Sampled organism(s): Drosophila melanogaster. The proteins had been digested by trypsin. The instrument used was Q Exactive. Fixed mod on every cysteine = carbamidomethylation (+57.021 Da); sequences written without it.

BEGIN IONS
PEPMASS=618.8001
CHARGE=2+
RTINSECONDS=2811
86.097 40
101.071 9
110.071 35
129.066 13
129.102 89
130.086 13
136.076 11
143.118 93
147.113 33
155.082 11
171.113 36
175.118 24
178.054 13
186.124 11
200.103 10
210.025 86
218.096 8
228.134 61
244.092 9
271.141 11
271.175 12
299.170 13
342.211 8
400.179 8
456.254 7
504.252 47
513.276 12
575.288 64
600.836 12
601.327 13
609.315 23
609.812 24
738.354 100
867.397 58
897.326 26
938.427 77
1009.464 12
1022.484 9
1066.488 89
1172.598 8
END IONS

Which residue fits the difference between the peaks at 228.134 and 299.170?
The peaks are 71.036 apart, matching alanine (A) with residue mass 71.037.

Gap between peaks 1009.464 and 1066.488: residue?
Observed difference: 57.024. Matching residue: glycine (G). Residue mass: 57.021.

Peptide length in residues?
Residue count: 13.

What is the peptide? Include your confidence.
{"AVGAAEYAGSQGR": "99%"}

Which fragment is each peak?
175.118,y1
504.252,y5
575.288,y6
738.354,y7
867.397,y8
938.427,y9
1009.464,y10
1066.488,y11
171.113,b2
228.134,b3
299.170,b4
143.118,a2
271.175,a4
129.066,GA internal
200.103,GAA internal
101.071,Imm-Q
136.076,Imm-Y

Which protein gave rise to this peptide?
Probable ATP-dependent RNA helicase kurz (kz, O46072), residues 879 to 891.